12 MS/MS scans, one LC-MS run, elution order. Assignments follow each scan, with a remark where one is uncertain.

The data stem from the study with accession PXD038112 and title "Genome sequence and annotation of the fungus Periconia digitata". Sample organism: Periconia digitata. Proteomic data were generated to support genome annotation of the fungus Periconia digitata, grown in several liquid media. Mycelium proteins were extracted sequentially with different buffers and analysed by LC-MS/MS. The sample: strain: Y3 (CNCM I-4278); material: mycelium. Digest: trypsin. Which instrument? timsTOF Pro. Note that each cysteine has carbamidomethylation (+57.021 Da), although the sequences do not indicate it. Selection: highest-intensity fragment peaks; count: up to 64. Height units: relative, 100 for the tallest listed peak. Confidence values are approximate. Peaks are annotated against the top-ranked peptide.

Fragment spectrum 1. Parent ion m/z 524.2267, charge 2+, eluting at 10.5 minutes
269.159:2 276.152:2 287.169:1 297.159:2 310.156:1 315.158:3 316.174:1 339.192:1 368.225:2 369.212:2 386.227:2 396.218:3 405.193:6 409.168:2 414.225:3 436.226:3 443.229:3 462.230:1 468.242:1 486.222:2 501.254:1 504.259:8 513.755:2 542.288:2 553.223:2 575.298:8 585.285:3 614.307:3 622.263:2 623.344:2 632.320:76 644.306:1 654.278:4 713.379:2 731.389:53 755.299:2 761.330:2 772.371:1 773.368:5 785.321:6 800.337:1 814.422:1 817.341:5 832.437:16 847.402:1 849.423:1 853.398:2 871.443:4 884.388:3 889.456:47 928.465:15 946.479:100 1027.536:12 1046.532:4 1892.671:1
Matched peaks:
462.230 y4
622.263 y5
785.321 y6
884.388 y7
Match: YVYCTADR, probability 80%
Precursor neutral mass: 1046.439 Da

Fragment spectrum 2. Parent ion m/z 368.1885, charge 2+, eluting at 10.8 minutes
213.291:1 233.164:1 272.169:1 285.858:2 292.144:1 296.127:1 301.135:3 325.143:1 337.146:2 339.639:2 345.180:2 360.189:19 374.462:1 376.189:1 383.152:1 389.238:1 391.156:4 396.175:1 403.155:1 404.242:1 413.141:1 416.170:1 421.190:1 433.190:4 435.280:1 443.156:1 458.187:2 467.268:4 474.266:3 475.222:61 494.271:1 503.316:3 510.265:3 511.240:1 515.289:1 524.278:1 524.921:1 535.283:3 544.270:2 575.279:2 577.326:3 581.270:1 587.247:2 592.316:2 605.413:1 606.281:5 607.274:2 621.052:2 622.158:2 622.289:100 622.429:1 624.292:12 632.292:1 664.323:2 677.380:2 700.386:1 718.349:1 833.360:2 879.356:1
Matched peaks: none
Match: none found
Precursor neutral mass: 734.362 Da

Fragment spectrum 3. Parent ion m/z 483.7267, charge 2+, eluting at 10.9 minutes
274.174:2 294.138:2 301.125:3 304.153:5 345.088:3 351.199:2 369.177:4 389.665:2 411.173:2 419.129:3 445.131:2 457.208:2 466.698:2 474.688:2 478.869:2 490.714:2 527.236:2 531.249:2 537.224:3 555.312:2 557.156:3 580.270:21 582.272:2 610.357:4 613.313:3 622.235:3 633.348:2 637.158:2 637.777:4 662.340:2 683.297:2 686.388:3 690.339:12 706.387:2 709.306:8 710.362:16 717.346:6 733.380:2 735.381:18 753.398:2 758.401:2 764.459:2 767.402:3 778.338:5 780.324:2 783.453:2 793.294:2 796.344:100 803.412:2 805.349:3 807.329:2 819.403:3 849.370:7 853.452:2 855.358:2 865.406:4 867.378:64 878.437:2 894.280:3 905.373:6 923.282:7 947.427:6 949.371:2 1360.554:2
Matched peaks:
580.270 y4
709.306 y5
796.344 y6
867.378 y7
778.338 y6-H2O
389.665 y6-H2O++
849.370 y7-H2O
369.177 b4-H2O
Match: VASEFEER, probability 90%
Calculated mass: 965.4454 Da; Precursor neutral mass: 965.439 Da

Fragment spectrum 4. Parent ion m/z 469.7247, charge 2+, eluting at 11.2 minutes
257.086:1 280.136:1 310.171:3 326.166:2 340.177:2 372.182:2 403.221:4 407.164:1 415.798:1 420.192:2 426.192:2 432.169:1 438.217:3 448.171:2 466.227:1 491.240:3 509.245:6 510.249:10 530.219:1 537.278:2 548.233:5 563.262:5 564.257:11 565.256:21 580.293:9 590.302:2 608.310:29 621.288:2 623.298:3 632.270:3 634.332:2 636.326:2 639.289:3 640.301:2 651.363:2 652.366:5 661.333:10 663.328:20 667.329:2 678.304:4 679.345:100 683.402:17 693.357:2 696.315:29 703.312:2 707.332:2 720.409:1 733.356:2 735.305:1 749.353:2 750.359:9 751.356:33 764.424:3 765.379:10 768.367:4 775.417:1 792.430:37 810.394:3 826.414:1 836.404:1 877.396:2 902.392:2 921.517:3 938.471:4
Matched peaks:
310.171 y2
510.249 y4
639.289 y5
696.315 y6
621.288 y5-H2O
678.304 y6-H2O
Match: ELGEAEYK, probability 70%
Precursor neutral mass: 937.435 Da

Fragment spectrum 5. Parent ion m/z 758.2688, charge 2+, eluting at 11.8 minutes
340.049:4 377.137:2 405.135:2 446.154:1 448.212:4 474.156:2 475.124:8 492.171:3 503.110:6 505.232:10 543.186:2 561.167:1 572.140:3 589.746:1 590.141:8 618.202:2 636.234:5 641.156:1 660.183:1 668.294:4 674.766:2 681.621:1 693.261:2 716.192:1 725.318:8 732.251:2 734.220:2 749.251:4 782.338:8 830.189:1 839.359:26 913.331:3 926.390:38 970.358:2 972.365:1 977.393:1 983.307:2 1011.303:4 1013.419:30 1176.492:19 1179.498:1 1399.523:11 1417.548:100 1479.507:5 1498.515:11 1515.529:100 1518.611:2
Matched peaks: none
Match: unknown
Precursor neutral mass: 1514.523 Da

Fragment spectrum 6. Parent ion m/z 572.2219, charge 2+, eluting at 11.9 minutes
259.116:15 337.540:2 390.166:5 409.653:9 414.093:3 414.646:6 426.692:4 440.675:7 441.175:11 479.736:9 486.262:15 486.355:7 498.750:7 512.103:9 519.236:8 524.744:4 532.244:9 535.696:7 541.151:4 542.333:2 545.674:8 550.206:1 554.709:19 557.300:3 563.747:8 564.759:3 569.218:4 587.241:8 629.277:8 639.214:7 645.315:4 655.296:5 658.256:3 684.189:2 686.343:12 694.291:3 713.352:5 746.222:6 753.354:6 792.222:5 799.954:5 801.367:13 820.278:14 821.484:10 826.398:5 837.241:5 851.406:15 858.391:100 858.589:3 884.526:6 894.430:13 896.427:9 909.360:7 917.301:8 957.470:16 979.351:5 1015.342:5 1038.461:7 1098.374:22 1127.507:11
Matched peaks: none
Match: unassigned
Precursor neutral mass: 1142.429 Da

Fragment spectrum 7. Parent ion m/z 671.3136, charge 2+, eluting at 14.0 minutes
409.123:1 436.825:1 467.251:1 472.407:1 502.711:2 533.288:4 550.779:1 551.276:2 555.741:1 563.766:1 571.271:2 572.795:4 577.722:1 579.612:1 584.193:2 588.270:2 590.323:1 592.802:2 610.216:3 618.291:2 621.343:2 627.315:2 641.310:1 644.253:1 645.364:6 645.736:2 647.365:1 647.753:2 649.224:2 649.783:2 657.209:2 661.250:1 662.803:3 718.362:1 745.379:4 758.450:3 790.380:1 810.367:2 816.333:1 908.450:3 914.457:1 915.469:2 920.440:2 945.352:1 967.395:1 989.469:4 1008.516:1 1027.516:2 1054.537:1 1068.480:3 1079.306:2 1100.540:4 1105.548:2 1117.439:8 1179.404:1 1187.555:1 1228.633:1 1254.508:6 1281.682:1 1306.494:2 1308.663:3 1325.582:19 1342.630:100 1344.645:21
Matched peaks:
645.364 y6
758.450 y7
584.193 b5
810.367 b7
662.803 precursor-NH3++
Match: SEDDHLIGSVNR, probability 35%
Precursor neutral mass: 1340.613 Da

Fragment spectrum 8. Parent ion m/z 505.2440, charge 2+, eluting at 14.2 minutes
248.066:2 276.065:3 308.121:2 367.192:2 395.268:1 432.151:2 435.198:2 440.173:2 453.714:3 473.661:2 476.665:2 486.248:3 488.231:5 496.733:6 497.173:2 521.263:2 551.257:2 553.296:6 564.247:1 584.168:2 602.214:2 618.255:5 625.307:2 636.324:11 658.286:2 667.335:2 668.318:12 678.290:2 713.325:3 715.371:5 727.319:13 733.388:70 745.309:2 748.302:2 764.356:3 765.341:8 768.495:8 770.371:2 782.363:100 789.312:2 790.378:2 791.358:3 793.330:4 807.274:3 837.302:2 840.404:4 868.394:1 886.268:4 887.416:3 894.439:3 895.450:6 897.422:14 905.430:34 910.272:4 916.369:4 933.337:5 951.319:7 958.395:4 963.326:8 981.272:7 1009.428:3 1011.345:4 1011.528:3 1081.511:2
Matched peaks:
553.296 y5
668.318 y6
782.363 y7
895.450 y8
764.356 y7-H2O
765.341 y7-NH3
440.173 b4-NH3
745.309 b7-NH3
496.733 precursor-NH3++
Match: NLNDSFATK, probability 80%
Precursor neutral mass: 1008.473 Da

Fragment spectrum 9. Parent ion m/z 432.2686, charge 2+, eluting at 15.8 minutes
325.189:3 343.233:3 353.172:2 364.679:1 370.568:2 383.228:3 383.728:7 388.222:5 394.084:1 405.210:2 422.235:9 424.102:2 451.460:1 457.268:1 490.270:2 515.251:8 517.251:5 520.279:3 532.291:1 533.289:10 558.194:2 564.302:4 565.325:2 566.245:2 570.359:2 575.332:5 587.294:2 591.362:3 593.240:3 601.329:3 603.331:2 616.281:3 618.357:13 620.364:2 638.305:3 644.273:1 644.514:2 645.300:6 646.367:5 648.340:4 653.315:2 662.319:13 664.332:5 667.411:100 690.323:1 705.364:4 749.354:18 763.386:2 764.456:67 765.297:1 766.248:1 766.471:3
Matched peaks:
343.233 y3
457.268 y4
570.359 y5
667.411 y6
764.456 y7
618.357 b6
601.329 b6-NH3
422.235 int(PPLN)
Match: VPPLNPVK, probability 85%
Calculated mass: 862.5276 Da; Precursor neutral mass: 862.523 Da

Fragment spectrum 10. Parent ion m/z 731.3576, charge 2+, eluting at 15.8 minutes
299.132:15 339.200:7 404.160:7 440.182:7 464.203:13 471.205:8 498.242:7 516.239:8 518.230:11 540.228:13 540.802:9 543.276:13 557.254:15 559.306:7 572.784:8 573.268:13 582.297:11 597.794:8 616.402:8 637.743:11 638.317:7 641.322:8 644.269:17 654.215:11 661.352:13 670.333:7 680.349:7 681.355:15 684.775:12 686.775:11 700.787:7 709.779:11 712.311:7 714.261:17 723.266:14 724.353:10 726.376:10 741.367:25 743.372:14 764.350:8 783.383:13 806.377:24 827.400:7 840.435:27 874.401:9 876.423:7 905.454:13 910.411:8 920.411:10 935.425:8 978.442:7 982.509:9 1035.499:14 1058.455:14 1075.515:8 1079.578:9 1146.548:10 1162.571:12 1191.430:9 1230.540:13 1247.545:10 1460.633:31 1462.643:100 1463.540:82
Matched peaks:
806.377 y8
905.454 y9
1162.571 y11
557.254 b5
1058.455 b10
572.784 y11-H2O++
573.268 y11-NH3++
540.228 b5-NH3
638.317 b6-H2O
Match: EAVQEVTEGDVSAK, probability 65%
Precursor neutral mass: 1460.701 Da

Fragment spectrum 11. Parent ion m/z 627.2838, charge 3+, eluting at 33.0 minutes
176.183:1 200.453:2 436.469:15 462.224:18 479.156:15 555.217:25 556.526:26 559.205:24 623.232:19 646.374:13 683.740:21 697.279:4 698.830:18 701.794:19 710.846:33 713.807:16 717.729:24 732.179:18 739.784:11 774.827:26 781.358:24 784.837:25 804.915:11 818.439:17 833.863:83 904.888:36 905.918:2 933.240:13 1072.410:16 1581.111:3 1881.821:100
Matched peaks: none
Match: unassigned
Precursor neutral mass: 1878.830 Da

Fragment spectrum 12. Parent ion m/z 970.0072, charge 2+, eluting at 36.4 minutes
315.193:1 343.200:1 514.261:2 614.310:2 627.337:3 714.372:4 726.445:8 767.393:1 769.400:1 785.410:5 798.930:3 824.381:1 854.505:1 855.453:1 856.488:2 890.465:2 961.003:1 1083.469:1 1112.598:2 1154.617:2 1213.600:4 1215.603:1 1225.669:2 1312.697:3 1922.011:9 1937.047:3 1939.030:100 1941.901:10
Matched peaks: none
Match: none found
Precursor neutral mass: 1938.000 Da